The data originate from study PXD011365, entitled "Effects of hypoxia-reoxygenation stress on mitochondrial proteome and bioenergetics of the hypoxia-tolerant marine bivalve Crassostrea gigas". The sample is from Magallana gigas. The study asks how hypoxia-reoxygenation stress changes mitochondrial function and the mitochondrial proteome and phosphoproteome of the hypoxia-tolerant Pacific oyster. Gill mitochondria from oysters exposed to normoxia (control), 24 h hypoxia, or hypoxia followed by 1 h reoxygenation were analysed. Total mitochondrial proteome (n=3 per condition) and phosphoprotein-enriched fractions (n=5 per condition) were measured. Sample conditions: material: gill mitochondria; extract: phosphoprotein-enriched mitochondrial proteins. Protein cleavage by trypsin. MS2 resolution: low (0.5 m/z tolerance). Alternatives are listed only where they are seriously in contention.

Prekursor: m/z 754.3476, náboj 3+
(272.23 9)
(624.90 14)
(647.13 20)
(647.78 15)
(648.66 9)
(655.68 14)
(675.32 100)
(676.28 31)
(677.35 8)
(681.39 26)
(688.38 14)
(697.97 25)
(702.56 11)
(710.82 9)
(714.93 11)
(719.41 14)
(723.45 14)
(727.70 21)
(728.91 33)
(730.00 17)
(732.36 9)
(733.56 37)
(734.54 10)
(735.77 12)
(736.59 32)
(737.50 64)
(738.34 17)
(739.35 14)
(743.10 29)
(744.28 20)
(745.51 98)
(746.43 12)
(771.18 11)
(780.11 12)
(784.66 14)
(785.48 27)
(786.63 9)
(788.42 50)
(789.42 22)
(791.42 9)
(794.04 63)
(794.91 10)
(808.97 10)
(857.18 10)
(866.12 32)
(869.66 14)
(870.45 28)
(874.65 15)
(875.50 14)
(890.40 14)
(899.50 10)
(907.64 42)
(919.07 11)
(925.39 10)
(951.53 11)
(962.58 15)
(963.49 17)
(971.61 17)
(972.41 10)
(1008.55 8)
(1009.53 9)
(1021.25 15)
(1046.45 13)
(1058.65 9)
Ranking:
  GYVQPHVDGENNYLPMEGNK [strong, 90%]
Calculated mass: 2260.0219 Da; Precursor neutral mass: 2260.021 Da
Peaks accounted for: 675.32 y6, 737.50 b13^2, 794.04 b14^2, 788.42 y7, 907.64 y16^2, 676.28 y6 iso1, 789.42 y7 iso1, 971.61 y17^2, 1021.25 y18^2, 951.53 y8